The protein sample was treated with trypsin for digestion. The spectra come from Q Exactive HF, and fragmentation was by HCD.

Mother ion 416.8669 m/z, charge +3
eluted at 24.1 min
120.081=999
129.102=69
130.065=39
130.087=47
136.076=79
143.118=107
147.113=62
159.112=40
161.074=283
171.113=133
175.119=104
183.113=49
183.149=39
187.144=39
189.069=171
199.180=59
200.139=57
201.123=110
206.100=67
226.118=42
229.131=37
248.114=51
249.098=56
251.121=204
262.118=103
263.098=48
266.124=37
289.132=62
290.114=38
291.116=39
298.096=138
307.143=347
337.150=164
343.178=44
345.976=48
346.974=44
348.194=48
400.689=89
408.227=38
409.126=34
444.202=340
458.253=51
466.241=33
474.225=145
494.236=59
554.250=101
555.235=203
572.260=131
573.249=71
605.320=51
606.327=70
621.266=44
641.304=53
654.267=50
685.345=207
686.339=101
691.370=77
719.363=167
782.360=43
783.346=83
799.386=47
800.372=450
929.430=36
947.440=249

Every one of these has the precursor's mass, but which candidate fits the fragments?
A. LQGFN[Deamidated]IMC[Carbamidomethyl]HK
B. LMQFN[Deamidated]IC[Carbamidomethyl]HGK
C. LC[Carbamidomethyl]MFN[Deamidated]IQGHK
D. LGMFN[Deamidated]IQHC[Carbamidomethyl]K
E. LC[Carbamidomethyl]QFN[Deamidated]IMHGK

D, namely LGMFN[Deamidated]IQHC[Carbamidomethyl]K.

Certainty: high
Fragment ions:
- 120.081: imm F
- 129.102: y(1)-H2O+
- 130.087: y(1)-NH3+
- 143.118: a(2)+
- 147.113: y(1)+
- 161.074: internal-GM-CO
- 171.113: b(2)+
- 189.069: internal-GM
- 266.124: internal-QH
- 289.132: y(2)-H2O+
- 290.114: y(2)-NH3+
- 298.096: internal-HC[Carbamidomethyl]
- 307.143: y(2)+
- 343.178: y(5)++
- 400.689: y(6)++
- 444.202: y(3)+
- 474.225: y(7)++
- 494.236: internal-N[Deamidated]IQH
- 554.250: y(4)-H2O+
- 555.235: y(4)-NH3+
- 572.260: y(4)+
- 685.345: y(5)+
- 783.346: y(6)-NH3+
- 800.372: y(6)+
- 947.440: y(7)+